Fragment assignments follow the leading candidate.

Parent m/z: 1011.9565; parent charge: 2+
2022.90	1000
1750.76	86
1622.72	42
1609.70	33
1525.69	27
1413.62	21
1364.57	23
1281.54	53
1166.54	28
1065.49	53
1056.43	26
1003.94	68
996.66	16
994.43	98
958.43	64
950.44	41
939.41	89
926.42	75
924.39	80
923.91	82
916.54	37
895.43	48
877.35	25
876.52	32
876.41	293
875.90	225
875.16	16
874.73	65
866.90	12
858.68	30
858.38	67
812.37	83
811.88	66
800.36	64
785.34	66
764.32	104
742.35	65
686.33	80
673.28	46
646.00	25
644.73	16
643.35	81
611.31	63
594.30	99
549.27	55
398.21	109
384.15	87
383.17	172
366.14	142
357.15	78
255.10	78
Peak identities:
y(5)	643.35
y(8)	950.44
y(9)	1065.49
y(10)	1166.54
y(13)	1525.69
y(14)	1622.72
y(14)²⁺	811.88
y(15)	1750.76
y(15)²⁺	875.90
y(16)²⁺	926.42
b(5)	611.31
b(6)	742.35
b(8)	958.43
y(7)-NH3	876.41
y(15)-H2O²⁺	866.90
b(3)-H2O	383.17
b(3)-NH3	384.15
b(5)-NH3	594.30
b(9)-NH3	1056.43
b(14)-NH3	1609.70
prec	2022.90
What it could be:
1) (cam)-NTQPIMDTDGSYFVYSK	likely

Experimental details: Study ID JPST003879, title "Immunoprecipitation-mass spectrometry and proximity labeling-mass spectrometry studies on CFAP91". Organism: Mus musculus. The sample: method: nanoLC-MS/MS, timsTOF Pro. The digesting enzyme was trypsin.